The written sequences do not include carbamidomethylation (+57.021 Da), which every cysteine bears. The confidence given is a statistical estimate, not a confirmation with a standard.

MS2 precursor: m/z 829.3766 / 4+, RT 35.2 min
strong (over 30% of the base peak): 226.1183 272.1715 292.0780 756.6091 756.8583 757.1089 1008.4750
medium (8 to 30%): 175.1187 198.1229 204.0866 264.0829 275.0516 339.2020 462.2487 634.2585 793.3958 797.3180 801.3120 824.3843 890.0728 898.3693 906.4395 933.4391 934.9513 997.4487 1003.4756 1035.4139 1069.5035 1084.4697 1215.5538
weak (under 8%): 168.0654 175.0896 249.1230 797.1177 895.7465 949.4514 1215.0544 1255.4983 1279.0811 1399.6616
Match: MCPQLQQYEMHGPEGLRVGFYESDVMGR, 0.90
Elemental formula: C142H216N40O44S4
Calculated mass: 3313.4777 Da
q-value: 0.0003
Neutral mass: 3313.477 Da
Residues the ladder does not order: M1-C2, P3-Q4, Y8-M10, P13-E14, G15-D24, V25-G27
Ion assignments: y1 = 175.1187, y4 = 462.2487, y14^2+ = 793.3958, y16^2+ = 906.4395, y17^2+ = 934.9513, y18^2+ = 1003.4756, y21^2+ = 1215.0544, y22^2+ = 1279.0811, y23^3+ = 895.7465, y24^2+ = 1399.6616, y24^3+ = 933.4391, y26^3+ = 1008.4750, y26^4+ = 756.6091, b2 = 292.0780, a2 = 264.0829, int. PQ-CO = 198.1229, int. PQ = 226.1183, int. PQL = 339.2020, y26^4+ isotope = 756.8583, y26^4+ 2nd isotope = 757.1089, y21^2+ isotope = 1215.5538
Likely interfering peptide: HSGEENFYAYGFSVTYSCDPR (3+), giving y2 = 272.1715, y5 = 634.2585, b7 = 801.3120, y7 = 898.3693, b9 = 1035.4139, y9 = 1084.4697, b11 = 1255.4983

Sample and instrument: The sample was digested using trypsin. MS/MS fragmentation: HCD.